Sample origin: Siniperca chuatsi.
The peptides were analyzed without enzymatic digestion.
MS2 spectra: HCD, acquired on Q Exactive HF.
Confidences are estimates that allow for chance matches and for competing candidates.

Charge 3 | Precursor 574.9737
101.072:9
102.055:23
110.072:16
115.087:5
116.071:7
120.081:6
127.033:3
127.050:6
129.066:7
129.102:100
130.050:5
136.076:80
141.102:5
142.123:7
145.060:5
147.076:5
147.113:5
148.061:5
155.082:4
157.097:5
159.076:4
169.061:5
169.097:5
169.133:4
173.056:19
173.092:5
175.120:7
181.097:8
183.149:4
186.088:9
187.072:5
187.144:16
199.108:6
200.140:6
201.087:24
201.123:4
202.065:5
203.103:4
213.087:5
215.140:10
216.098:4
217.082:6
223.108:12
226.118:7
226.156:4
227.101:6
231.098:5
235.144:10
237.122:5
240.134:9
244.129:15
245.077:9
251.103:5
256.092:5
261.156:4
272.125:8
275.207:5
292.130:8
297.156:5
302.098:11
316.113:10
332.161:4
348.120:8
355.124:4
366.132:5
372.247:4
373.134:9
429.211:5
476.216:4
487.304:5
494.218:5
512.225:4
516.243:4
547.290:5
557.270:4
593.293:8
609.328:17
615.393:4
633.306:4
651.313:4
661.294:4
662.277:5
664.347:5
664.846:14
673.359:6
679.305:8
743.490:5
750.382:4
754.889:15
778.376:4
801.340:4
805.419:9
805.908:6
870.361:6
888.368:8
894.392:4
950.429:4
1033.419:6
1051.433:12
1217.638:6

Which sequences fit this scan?
LTYQTEEDKKNVVR
Conf.: 0.99
Next best: none

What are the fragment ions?
175.120 -> y1+, 487.304 -> y4+, 615.393 -> y5+, 743.490 -> y6+, 372.247 -> y6++, 1217.638 -> y10+, 609.328 -> y10++, 673.359 -> y11++, 754.889 -> y12++, 805.419 -> y13++, 215.140 -> b2+, 664.347 -> y11-H2O++, 664.846 -> y11-NH3++, 187.144 -> a2+, 101.072 -> imm Q, 102.055 -> imm E, 136.076 -> imm Y

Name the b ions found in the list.
b2.